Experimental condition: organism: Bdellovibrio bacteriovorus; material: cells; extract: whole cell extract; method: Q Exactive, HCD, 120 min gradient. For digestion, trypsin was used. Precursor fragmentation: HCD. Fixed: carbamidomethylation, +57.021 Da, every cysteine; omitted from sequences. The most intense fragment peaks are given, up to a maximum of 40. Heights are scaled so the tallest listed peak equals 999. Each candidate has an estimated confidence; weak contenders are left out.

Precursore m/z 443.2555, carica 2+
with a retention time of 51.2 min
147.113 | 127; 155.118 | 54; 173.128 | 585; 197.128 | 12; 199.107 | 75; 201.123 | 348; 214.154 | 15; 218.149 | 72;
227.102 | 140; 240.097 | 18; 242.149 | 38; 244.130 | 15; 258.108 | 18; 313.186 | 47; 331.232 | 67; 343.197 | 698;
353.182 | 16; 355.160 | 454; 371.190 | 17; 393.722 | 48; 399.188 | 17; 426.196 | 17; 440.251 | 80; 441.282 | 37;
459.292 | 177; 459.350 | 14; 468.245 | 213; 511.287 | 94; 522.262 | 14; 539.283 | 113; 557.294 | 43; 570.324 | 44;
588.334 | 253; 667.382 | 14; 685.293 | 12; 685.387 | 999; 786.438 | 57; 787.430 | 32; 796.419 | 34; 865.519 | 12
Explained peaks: [(147.113, "y1"), (218.149, "y2"), (331.232, "y3"), (459.292, "y4"), (588.334, "y5"), (685.387, "y6"), (343.197, "y6^2"), (786.438, "y7"), (393.722, "y7^2"), (201.123, "b2"), (441.282, "y4-H2O"), (570.324, "y5-H2O"), (667.382, "y6-H2O"), (173.128, "a2"), (199.107, "int TP"), (214.154, "int QL-CO"), (227.102, "int PE"), (240.097, "int EQ-H2O"), (242.149, "int QL"), (258.108, "int EQ"), (313.186, "int QLA"), (353.182, "int EQL-H2O"), (355.160, "int PEQ"), (371.190, "int EQL"), (468.245, "int PEQL"), (539.283, "int PEQLA")]
Putative peptide: VTPEQLAK [almost certain]
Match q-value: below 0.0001